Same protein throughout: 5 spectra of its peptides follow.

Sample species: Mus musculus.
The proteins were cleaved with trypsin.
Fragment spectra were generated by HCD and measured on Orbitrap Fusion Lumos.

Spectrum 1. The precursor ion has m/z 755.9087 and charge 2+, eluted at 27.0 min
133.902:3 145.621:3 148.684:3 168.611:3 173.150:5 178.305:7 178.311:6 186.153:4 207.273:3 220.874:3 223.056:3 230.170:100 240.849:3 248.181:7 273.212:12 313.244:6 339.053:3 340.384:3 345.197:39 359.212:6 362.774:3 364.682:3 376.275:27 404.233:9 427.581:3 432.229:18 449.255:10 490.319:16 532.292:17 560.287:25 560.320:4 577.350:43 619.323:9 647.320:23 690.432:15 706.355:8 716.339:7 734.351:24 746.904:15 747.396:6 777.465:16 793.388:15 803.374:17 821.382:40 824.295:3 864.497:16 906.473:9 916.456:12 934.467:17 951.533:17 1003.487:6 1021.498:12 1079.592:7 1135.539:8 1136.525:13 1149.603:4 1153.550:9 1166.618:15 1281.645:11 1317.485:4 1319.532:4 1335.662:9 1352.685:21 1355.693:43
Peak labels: 376.275 (y1) | 490.319 (y2) | 577.350 (y3) | 690.432 (y4) | 777.465 (y5) | 864.497 (y6) | 951.533 (y7) | 1079.592 (y8) | 1166.618 (y9) | 345.197 (b1) | 432.229 (b2) | 560.287 (b3) | 647.320 (b4) | 734.351 (b5) | 821.382 (b6) | 934.467 (b7) | 1021.498 (b8) | 1135.539 (b9) | 560.320 (y3-NH3) | 1149.603 (y9-NH3) | 716.339 (b5-H2O) | 803.374 (b6-H2O) | 916.456 (b7-H2O) | 1003.487 (b8-H2O) | 404.233 (a2) | 532.292 (a3) | 619.323 (a4) | 706.355 (a5) | 793.388 (a6) | 906.473 (a7) | 746.904 (p-H2O++) | 747.396 (p-NH3++) | 230.170 (tag ion)
Putative IDs:
#1 (+229.16)-DSQSSSISNK(+229.16), 0.99

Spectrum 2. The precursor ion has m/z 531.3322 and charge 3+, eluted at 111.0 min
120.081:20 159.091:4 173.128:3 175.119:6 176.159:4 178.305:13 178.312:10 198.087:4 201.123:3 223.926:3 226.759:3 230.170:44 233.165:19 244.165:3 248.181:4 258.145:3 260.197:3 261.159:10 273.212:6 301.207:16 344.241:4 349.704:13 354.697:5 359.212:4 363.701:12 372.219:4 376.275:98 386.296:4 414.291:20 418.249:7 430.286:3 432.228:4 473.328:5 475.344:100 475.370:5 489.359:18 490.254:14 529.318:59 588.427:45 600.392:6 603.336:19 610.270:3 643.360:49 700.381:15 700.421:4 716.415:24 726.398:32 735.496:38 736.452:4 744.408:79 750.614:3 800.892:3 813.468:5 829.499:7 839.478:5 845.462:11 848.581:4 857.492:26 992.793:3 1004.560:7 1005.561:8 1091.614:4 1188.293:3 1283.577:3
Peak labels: 376.275 (y1) | 475.344 (y2) | 588.427 (y3) | 735.496 (y4) | 848.581 (y5) | 301.207 (b1) | 414.291 (b2) | 529.318 (b3) | 643.360 (b4) | 744.408 (b5) | 857.492 (b6) | 1004.560 (b7) | 726.398 (b5-H2O) | 839.478 (b6-H2O) | 273.212 (a1) | 386.296 (a2) | 716.415 (a5) | 829.499 (a6) | 233.165 (int(LF-CO)) | 261.159 (int(LF)) | 120.081 (F immonium) | 230.170 (tag ion)
Putative IDs:
#1 (+229.16)-ALDNTLFLVK(+229.16), 0.99

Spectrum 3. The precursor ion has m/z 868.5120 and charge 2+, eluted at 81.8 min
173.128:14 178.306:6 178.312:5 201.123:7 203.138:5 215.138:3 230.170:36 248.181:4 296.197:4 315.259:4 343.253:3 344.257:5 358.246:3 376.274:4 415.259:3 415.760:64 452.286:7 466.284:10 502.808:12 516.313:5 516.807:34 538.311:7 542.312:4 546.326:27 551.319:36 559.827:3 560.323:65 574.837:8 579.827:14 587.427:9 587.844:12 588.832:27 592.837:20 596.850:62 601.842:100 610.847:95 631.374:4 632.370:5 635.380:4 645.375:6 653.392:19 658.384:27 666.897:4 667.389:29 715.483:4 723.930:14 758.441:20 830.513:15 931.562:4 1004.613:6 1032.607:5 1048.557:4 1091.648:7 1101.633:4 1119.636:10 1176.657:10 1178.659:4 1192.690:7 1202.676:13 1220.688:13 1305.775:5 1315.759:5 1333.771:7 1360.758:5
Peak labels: 203.138 (y2) | 587.427 (b1) | 715.483 (b2) | 830.513 (b3) | 931.562 (b4) | 1032.607 (b5) | 1119.636 (b6) | 560.323 (b6++) | 1220.688 (b7) | 610.847 (b7++) | 1333.771 (b8) | 667.389 (b8++) | 723.930 (b9++) | 1101.633 (b6-H2O) | 551.319 (b6-H2O++) | 1202.676 (b7-H2O) | 601.842 (b7-H2O++) | 1315.759 (b8-H2O) | 658.384 (b8-H2O++) | 758.441 (b10-H2O++) | 1004.613 (a5) | 1091.648 (a6) | 1192.690 (a7) | 1305.775 (a8) | 173.128 (int(IS-CO)) | 201.123 (int(IS)) | 215.138 (int(TI)) | 230.170 (tag ion)
Putative IDs:
#1 (+229.16)-K(+229.16)QDTTSTIISIA, 0.99

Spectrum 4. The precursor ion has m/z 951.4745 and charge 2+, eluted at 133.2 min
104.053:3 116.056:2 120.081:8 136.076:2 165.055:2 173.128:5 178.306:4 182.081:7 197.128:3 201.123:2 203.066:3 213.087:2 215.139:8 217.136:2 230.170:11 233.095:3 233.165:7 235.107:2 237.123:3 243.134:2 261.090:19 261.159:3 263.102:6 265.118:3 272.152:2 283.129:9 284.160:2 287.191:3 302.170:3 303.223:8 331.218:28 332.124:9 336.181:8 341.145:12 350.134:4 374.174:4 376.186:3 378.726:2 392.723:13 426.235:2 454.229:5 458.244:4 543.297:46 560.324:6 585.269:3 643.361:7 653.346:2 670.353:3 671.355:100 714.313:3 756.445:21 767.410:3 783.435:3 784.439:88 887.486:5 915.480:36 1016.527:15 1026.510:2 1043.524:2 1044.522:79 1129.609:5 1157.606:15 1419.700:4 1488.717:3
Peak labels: 182.081 (y1) | 283.129 (y2) | 331.218 (b1) | 543.297 (b3) | 671.355 (b4) | 784.439 (b5) | 915.480 (b6) | 1044.522 (b7) | 1157.606 (b8) | 1419.700 (b10) | 265.118 (y2-H2O) | 653.346 (b4-H2O) | 767.410 (b5-NH3) | 1026.510 (b7-H2O) | 1488.717 (b11-H2O) | 303.223 (a1) | 643.361 (a4) | 756.445 (a5) | 887.486 (a6) | 1016.527 (a7) | 1129.609 (a8) | 173.128 (int(SI-CO)) | 197.128 (int(IT-H2O)) | 201.123 (int(SI)) | 203.066 (int(DS)) | 213.087 (int(PD)) | 215.139 (int(IT)) | 233.095 (int(ME-CO)) | 233.165 (int(LF-CO)) | 235.107 (int(FD-CO)) | 243.134 (int(EL)) | 261.090 (int(ME)) | 261.159 (int(LF)) | 263.102 (int(FD)) | 284.160 (int(SIT-H2O)) | 302.170 (int(SIT)) | 332.124 (int(FDS-H2O)) | 341.145 (int(PDQ)) | 350.134 (int(FDS)) | 374.174 (int(IME)) | 376.186 (int(LFD)) | 454.229 (int(PDQI)) | 585.269 (int(PDQIM)) | 714.313 (int(PDQIME)) | 104.053 (M immonium) | 120.081 (F immonium) | 136.076 (Y immonium) | 230.170 (tag ion)
Putative IDs:
#1 (+229.16)-TPDQIMELFDSITY, 0.99

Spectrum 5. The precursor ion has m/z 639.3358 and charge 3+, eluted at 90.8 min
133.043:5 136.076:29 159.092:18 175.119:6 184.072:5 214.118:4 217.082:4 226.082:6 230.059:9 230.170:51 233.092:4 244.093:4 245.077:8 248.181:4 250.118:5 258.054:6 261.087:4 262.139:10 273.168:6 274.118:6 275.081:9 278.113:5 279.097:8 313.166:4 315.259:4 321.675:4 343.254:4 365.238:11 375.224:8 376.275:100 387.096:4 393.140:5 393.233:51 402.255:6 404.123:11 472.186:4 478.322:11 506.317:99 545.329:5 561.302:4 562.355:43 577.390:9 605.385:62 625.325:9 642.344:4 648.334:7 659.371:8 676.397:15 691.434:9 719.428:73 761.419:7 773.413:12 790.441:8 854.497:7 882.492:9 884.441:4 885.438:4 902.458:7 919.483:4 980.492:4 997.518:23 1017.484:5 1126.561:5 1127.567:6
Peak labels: 376.275 (y1) | 562.355 (y2) | 676.397 (y3) | 790.441 (y4) | 919.483 (y5) | 393.233 (b1) | 506.317 (b2) | 605.385 (b3) | 719.428 (b4) | 882.492 (b5) | 997.518 (b6) | 1126.561 (b7) | 545.329 (y2-NH3) | 273.168 (y2-NH3++) | 659.371 (y3-NH3) | 773.413 (y4-NH3) | 902.458 (y5-NH3) | 1017.484 (y6-NH3) | 980.492 (b6-NH3) | 365.238 (a1) | 478.322 (a2) | 577.390 (a3) | 691.434 (a4) | 854.497 (a5) | 214.118 (int(VN)) | 217.082 (int(DE-CO)) | 226.082 (int(EN-H2O)) | 244.093 (int(EN)) | 245.077 (int(DE)) | 250.118 (int(NY-CO)) | 278.113 (int(NY)) | 279.097 (int(YD)) | 393.140 (int(NYD)) | 136.076 (Y immonium) | 159.092 (W immonium) | 230.170 (tag ion) | 1127.567 (b7 13C)
Putative IDs:
#1 (+229.16)-YLVNYDENNWK(+229.16), 0.99

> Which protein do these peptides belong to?
Aminopeptidase N (Anpep, P97449).

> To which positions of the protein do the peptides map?
DSQSSSISNK (369-378), TPDQIMELFDSITY (463-476), YLVNYDENNWK (629-639), ALDNTLFLVK (678-687), KQDTTSTIISIA (855-866).

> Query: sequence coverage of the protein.
Sequence coverage is 6% (57 of 966 residues).